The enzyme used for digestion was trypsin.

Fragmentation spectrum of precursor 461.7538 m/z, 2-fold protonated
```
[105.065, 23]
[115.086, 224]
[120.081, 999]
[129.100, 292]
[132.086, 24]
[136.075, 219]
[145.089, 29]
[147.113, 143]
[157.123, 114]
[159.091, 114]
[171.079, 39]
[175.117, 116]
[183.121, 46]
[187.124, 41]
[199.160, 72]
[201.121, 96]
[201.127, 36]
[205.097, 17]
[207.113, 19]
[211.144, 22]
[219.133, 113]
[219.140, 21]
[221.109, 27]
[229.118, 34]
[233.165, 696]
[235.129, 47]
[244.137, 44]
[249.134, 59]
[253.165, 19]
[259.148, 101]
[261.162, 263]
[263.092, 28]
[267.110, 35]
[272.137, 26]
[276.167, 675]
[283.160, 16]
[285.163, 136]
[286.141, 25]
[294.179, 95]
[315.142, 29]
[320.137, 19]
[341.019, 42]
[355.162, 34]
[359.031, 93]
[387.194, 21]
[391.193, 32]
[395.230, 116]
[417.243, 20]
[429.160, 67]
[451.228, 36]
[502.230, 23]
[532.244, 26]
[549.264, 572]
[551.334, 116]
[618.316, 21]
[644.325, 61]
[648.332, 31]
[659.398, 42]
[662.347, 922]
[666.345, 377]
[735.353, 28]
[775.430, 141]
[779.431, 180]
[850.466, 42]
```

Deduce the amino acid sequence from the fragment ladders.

The neutral mass calculated from the precursor m/z 461.7538 and charge 2+ is 921.493 Da.

We read the y series from the C-terminus, starting from water plus a proton (19.018):
y1 175.117: +156.099 = R
y2 276.167: +101.050 = T
y3 391.193: +115.026 = D
y5 549.264: +158.071 = a gap (could be A + S, or G + T, in either order)
y6 662.347: +113.083 = L/I
y7 775.430: +113.083 = L/I
Going from the last y ion to the whole peptide (MH+): 147.07 = F

Result: FLL[158.071]DTR, incomplete where a mass is shown. Each L may be isoleucine.

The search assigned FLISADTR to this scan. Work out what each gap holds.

158.071: SA, 158.069 by calculation
Total: 921.492 Da calculated, 921.493 Da from the precursor.

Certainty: confident
Assignments: 120.08 [imm(F)], 662.35 [y6], 233.17 [a2], 276.17 [y2], 549.26 [y5], 261.16 [b2], 775.43 [y7], 175.12 [y1], 201.12 [IS internal], 391.19 [y3]